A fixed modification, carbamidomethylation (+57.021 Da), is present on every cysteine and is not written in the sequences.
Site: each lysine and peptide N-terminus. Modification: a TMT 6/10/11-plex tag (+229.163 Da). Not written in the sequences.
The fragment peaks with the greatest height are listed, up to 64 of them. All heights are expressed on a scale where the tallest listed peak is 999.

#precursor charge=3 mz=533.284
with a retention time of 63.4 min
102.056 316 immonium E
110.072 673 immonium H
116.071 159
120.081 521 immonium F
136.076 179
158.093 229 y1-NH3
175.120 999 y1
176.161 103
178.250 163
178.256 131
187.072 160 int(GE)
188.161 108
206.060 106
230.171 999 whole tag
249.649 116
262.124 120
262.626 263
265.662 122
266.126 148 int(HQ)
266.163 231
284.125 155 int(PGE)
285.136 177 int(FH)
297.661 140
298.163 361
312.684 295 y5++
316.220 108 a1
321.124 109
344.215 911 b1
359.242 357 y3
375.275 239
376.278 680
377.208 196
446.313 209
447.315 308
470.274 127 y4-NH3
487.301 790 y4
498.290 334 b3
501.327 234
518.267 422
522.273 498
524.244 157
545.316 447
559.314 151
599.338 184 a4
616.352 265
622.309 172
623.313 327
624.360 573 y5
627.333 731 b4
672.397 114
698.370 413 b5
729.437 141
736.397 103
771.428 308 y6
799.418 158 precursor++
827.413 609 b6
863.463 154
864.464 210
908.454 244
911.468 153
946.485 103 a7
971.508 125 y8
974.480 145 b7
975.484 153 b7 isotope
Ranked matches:
- NPGEAEFHQALR, probability 0.99
PTMs: only the fixed ones
Calculated monoisotopic mass: 1596.8211 Da
Bond coverage: 9 of 11
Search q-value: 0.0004
Protein: Glutamate dehydrogenase (Dhaf_4852, B8G0B1)
Taxon: Desulfitobacterium hafniense
Precursor neutral mass: 1596.830 Da
Residues whose order the peaks leave open: P2-G3, A10-L11

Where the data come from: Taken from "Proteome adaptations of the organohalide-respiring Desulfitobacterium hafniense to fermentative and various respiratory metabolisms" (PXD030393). Species of origin: Desulfitobacterium hafniense DCB-2. The sample: strain: DCB-2; material: cells; extract: OFF-Gel peptide fraction; fraction: 06. Digestion protease: trypsin. Mass spectrometer Orbitrap Fusion Lumos, fragmentation HCD.